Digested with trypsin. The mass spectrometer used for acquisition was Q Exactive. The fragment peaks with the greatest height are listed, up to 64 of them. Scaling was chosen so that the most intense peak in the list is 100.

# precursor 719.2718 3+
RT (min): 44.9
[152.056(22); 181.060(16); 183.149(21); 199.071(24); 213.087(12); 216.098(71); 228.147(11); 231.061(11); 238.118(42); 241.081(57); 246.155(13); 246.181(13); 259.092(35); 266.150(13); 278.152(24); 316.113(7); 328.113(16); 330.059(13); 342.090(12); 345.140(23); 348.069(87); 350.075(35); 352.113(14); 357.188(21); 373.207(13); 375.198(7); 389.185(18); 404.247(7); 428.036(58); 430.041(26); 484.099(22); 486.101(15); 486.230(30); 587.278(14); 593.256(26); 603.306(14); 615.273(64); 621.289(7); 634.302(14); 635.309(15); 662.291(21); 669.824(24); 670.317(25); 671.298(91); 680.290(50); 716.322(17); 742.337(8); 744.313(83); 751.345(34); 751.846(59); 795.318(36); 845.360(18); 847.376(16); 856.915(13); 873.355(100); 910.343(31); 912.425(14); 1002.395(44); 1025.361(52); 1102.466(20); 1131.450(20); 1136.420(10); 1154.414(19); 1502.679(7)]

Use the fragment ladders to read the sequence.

Precursor neutral mass is 2154.794 Da (m/z 719.2718, charge state 3+).

With water plus a proton (19.018) as the starting point, the y ladder from the C-terminus reads:
y2 278.152: +259.134 = perhaps K + M (order unknown)
y? 593.256: +315.104 = perhaps E + W (order unknown)
y? 680.290: +87.034 = S
y? 795.318: +115.028 = D
y? 910.343: +115.025 = D
y? 1025.361: +115.018 = D
y? 1154.414: +129.053 = E
Delta mass, final y ion to intact peptide (MH+): 1001.39 = an unread stretch

Stepping through the b ions from the N-terminus, beginning from a proton (1.007):
b2 228.147: +227.140 = perhaps A + R, or L/I + N, or Q + V (order unknown)
b3 357.188: +129.041 = E
b4 486.230: +129.042 = E
b5 615.273: +129.043 = E
b6 744.313: +129.040 = E
b7 873.355: +129.042 = E
b8 1002.395: +129.040 = E
b9 1131.450: +129.055 = E

Combined: <227.140>EEEEEEEDDDS<315.104><259.134>. These steps give only the mass of each gap.

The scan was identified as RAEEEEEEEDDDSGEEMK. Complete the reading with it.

227.140: RA, 227.138 by calculation
315.104: GEE, 315.107 by calculation
259.134: MK, 259.135 by calculation
Whole peptide: calculated 2154.802 Da, measured 2154.794.

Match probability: 0.99
What each peak is:
- b7, 873.36
- b6, 744.31
- b5, 615.27
- y9, 1025.36
- y6, 680.29
- b8, 1002.40
- y7, 795.32
- y8, 910.34
- b4, 486.23
- y5, 593.26
- y2, 278.15
- b3, 357.19
- b9, 1131.45
- y10, 1154.41
- y3-H2O, 389.19
- a7, 845.36
- a6, 716.32
- a5, 587.28
- b2, 228.15
- int GEE, 316.11